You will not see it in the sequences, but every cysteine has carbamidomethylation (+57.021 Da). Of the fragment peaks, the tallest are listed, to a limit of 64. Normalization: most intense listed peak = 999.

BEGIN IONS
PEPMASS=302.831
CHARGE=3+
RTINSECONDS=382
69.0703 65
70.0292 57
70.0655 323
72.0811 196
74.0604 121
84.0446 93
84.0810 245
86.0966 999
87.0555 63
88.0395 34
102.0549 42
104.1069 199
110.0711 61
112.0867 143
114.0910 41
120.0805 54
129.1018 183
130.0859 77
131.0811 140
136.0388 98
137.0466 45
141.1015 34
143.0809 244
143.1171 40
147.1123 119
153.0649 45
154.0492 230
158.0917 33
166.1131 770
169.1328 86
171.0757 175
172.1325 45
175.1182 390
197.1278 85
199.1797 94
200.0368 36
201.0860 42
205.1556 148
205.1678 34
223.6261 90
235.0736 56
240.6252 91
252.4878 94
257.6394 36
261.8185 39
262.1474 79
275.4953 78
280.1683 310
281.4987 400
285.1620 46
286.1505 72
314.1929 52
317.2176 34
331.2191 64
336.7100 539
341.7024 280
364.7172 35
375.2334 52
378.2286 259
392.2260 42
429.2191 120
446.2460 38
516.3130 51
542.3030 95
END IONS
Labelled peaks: {"175.1182": "y1 +R", "331.2191": "y2 +R", "166.1131": "y2^2", "446.2460": "y3 +D", "223.6261": "y3^2", "280.1683": "y4^2 +I", "336.7100": "y5^2 +I", "235.0736": "b2 +SM[+15.9949]", "158.0917": "y1-NH3", "314.1929": "y2-NH3", "429.2191": "y3-NH3", "542.3030": "y4-NH3", "171.0757": "b2-CH4SO", "281.4987": "p-CH4SO^3", "86.0966": "immonium L/I", "88.0395": "immonium D", "112.0867": "immonium R-NH3"}
Possible sequences:
1. SM[+15.9949]IIDRR (secure)
Mods: oxidation on M2 | Chemical formula: C36H67N13O12S | Calculated monoisotopic mass: 905.4753 Da | Bond coverage: 5 of 6 | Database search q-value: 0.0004 | Organism: Mus musculus

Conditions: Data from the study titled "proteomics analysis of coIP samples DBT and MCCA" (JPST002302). The sample analysed here came from Mus musculus. Digestion of the proteins employed trypsin. Instrument = Q Exactive; fragmentation = HCD.